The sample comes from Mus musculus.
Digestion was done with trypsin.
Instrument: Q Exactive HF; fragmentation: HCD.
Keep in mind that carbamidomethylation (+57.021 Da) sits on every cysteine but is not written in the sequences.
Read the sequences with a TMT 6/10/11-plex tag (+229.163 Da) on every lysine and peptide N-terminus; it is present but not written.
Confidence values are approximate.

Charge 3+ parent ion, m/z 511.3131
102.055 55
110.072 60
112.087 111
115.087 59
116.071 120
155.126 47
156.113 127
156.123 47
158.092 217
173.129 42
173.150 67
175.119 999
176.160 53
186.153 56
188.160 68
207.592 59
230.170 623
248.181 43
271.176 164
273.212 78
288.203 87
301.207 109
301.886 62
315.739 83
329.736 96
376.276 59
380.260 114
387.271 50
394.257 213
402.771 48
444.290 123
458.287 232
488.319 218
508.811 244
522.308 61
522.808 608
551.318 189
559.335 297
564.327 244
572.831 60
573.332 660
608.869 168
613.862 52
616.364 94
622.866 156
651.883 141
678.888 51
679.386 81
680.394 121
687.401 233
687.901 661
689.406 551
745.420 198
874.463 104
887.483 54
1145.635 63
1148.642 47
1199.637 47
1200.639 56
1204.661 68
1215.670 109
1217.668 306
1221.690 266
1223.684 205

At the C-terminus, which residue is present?
That is arginine (R).

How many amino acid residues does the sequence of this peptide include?
Its length is 9 residues.

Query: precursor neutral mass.
Taking the proton mass 1.00728 off the m/z and then multiplying by 3 gives 1530.917 Da.

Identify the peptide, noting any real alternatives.
AKEQETVLR
Match confidence: 0.99

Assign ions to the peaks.
175.12: y1 | 573.33: b6^2 | 230.17: whole tag | 522.81: b5^2 | 564.33: b6-H2O^2 | 458.29: b4^2 | 488.32: y4 | 158.09: y1-NH3 | 394.26: b3^2 | 745.42: y6 | 271.18: y2-NH3 | 622.87: b7^2 | 112.09: imm R-NH3 | 301.21: b1 | 874.46: y7 | 329.74: b2^2 | 616.36: y8^2 | 288.20: y2 | 273.21: a1 | 102.06: imm E | 613.86: b7-H2O^2 | 387.27: y3

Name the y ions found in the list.
y1, y2, y3, y4, y6, y7 and y8.

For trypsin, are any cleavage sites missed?
1 left uncut: after K2.